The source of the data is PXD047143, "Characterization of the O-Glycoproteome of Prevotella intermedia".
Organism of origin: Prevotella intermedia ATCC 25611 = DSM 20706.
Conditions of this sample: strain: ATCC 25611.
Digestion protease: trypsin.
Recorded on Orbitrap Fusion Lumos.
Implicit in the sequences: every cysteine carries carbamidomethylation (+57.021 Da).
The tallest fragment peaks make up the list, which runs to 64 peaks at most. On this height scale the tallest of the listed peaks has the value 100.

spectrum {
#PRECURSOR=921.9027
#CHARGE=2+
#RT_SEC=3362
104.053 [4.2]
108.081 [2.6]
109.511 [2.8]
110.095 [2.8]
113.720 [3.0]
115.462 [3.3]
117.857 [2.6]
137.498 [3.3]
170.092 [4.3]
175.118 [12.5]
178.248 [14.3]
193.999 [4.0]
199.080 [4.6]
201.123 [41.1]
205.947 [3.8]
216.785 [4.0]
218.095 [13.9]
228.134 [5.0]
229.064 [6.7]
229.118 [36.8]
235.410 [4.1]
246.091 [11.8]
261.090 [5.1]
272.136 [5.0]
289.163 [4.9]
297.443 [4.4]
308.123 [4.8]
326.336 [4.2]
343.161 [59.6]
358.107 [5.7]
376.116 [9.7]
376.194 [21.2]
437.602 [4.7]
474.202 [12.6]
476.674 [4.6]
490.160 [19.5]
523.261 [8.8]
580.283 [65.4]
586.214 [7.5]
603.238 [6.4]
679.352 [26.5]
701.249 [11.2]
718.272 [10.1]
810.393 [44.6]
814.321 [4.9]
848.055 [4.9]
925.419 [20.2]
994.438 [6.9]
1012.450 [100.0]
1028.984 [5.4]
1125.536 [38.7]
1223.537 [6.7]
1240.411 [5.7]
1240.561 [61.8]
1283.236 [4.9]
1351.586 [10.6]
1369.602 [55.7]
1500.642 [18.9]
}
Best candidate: DLNMEDISDMVGFSNR, high
Mods: none; Molecular formula: C75H119N21O29S2; Calculated monoisotopic mass: 1841.7924 Da; Intensity explained: 88%; Bond coverage: 14 of 15; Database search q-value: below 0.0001; Observed mass: 1841.791 Da; Order not shown by the fragments: D1-L2
Assignments: 104.05 M immonium; 175.12 y1; 201.12 a2; 218.10 int. NM-CO; 228.13 int. LN; 229.12 b2; 246.09 int. NM; 261.09 int. ME; 272.14 y2-NH3; 289.16 y2; 343.16 b3; 358.11 int. MED-H2O; 376.12 int. MED; 376.19 y3; 474.20 b4; 490.16 int. NMED; 523.26 y4; 580.28 y5; 586.21 b5-NH3; 603.24 b5; 679.35 y6; 701.25 b6-NH3; 718.27 b6; 810.39 y7; 814.32 b7-NH3; 925.42 y8; 994.44 y9-H2O; 1012.45 y9; 1125.54 y10; 1223.54 y11-NH3; 1240.56 y11; 1351.59 y12-H2O; 1369.60 y12; 1500.64 y13